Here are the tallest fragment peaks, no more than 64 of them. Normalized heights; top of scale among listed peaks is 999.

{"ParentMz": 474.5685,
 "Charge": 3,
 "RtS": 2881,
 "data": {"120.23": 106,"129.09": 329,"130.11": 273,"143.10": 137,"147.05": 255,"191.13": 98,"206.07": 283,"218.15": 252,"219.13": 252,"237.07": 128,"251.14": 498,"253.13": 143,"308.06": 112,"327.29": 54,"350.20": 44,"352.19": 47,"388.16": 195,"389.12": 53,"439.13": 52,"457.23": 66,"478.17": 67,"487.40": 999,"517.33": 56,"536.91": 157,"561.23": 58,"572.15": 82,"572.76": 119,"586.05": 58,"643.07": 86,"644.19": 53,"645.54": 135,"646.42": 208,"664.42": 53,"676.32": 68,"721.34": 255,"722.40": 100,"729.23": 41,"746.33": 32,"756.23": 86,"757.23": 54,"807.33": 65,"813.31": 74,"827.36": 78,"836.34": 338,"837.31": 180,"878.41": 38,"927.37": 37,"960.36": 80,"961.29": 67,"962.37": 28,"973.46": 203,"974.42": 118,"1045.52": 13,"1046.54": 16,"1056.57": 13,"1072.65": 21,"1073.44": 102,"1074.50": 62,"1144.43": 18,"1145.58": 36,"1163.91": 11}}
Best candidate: MFAVHDGFEGLAK
Probability correct: 99%
Modifications: none
Theoretical neutral mass: 1420.6809 Da
Intensity explained: 60%
Backbone bonds with an ion: 11 of 12
Measured neutral mass: 1420.684 Da
Order not shown by the fragments: G10-L11
Annotated peaks:
m/z 120.23: immonium F
m/z 129.09: y1-H2O
m/z 147.05: y1
m/z 218.15: y2
m/z 251.14: a2
m/z 350.20: b3
m/z 388.16: y4
m/z 389.12: y4 13C
m/z 478.17: y9-H2O++
m/z 487.40: y9++
m/z 517.33: y5
m/z 536.91: y10++
m/z 572.76: y11++
m/z 645.54: y12++
m/z 664.42: y6
m/z 721.34: y7
m/z 722.40: y7 13C
m/z 836.34: y8
m/z 837.31: y8 13C
m/z 973.46: y9
m/z 974.42: y9 13C
m/z 1073.44: b10-H2O
m/z 1074.50: b10-H2O 13C

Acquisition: The origin of the sample is Xenopus laevis. Streptavidin beads carrying biotinylated H3.3 tail peptides incubated with interphase or mitotic egg extracts, washed, on-bead trypsin/LysC digestion, C18 StageTip desalting; RSLCnano nanoLC coupled to an Orbitrap Fusion Tribrid; Sequest HF search (Proteome Discoverer). Recorded for this sample: material: egg extract; extract: biotinylated H3.3 N-terminal tail peptide pull-down, streptavidin beads. Protease for the digest: trypsin. The technique used to fragment the peptides was HCD. Low-resolution MS/MS; allow 0.5 m/z on fragment masses.